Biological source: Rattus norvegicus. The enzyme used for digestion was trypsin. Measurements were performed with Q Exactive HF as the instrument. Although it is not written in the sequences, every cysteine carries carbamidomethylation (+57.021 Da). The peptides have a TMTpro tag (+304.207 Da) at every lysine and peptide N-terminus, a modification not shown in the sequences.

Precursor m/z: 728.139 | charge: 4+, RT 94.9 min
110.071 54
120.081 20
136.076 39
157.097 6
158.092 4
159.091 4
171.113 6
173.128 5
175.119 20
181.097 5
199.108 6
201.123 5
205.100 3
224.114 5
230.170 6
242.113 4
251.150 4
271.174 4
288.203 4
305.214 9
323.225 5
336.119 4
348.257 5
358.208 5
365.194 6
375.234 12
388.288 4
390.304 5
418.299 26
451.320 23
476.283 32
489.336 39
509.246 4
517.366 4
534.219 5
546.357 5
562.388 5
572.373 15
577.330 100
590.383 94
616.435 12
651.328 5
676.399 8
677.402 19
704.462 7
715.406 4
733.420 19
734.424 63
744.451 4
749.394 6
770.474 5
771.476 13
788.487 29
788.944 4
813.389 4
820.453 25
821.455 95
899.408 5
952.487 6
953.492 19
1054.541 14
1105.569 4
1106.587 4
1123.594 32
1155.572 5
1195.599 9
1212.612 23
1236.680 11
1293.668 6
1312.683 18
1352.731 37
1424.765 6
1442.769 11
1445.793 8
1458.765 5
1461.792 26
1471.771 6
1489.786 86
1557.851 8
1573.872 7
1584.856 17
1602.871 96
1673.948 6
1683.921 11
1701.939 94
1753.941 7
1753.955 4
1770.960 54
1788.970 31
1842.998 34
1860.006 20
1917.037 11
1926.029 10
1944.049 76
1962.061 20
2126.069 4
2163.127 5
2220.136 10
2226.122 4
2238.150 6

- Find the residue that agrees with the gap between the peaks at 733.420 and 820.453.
  The spacing comes out at 87.033. That corresponds to serine (S), residue mass 87.032.

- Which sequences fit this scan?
  LATPTYGDLNHLVSATMSGVTTSLR (secure)

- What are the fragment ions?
  175.119  y1
288.203  y2
375.234  y3
476.283  y4
577.330  y5
676.399  y6
733.420  y7
820.453  y8
418.299  b1
489.336  b2
590.383  b3
788.487  b5
1123.594  b8
1236.680  b9
158.092  y1-NH3
271.174  y2-NH3
358.208  y3-NH3
715.406  y7-H2O
572.373  b3-H2O
770.474  b5-H2O
390.304  a1
562.388  a3
336.119  int YGD
365.194  int LNH
534.219  int PTYGD
110.071  imm(H)
136.076  imm(Y)
305.214  cleaved tag

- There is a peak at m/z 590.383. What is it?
  Peak at m/z 590.383, assigned b3: the first 3 residues (LAT), charge 1+.

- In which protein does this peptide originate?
  Tubulin beta-3 chain (Tubb3, Q4QRB4), residues 217 to 241.

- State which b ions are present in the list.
  b1, b2, b3, b5, b8 and b9.

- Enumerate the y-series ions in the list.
  y1, y2, y3, y4, y5, y6, y7 and y8.